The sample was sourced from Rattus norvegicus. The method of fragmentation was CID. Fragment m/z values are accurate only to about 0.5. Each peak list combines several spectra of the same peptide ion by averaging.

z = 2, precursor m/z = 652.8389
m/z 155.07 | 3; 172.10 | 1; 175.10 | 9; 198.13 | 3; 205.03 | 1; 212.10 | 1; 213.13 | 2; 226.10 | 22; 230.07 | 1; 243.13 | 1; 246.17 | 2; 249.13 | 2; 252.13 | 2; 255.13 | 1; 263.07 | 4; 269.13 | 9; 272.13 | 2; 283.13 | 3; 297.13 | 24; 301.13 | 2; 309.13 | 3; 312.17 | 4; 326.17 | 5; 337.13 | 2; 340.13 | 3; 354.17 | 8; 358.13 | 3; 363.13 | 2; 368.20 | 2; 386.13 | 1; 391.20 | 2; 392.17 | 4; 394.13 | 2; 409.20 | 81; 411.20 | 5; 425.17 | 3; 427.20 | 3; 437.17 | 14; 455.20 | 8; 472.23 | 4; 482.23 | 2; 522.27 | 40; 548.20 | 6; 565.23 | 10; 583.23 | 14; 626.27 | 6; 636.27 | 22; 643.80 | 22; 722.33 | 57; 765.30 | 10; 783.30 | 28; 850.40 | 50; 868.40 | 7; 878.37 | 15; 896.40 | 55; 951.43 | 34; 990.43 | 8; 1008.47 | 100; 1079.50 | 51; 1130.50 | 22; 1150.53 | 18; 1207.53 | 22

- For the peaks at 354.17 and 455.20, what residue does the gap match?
  The gap equals 101.03 and corresponds to threonine (T), which has a residue mass of 101.05.

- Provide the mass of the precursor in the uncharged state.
  From (m/z − 1.00728) × 2 we get 1303.663 Da.

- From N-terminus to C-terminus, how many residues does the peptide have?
  It contains 13 residues.

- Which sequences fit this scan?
  PGAAGTQAELPHR
Estimated probability: 99%

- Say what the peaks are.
  175.10  y1 +R
312.17  y2 +H
409.20  y3 +P
522.27  y4 +L
722.33  y6 +AE
850.40  y7 +Q
951.43  y8 +T
1008.47  y9 +G
1079.50  y10 +A
1150.53  y11 +A
1207.53  y12 +G
155.07  b2 +PG
226.10  b3 +A
297.13  b4 +A
354.17  b5 +G
455.20  b6 +T
583.23  b7 +Q
783.30  b9 +AE
896.40  b10 +L
1130.50  b12 +PH
391.20  y3-H2O
392.17  y3-NH3
990.43  y9-H2O
437.17  b6-H2O
565.23  b7-H2O
636.27  b8-H2O
765.30  b9-H2O
878.37  b10-H2O
198.13  a3
269.13  a4
326.17  a5
427.20  a6
626.27  a8
868.40  a10
643.80  prec-H2O 2+

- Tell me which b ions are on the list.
  b2, b3, b4, b5, b6, b7, b9, b10 and b12.

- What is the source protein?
  Protein ERGIC-53 (Lman1, Q62902), residues 40 to 52.

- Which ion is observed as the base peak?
  The ion y9 accounts for m/z 1008.47: the last 9 residues (GTQAELPHR), charge 1+.

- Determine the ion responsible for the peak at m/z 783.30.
  It is b9 at m/z 783.30: the first 9 residues (PGAAGTQAE), charge 1+.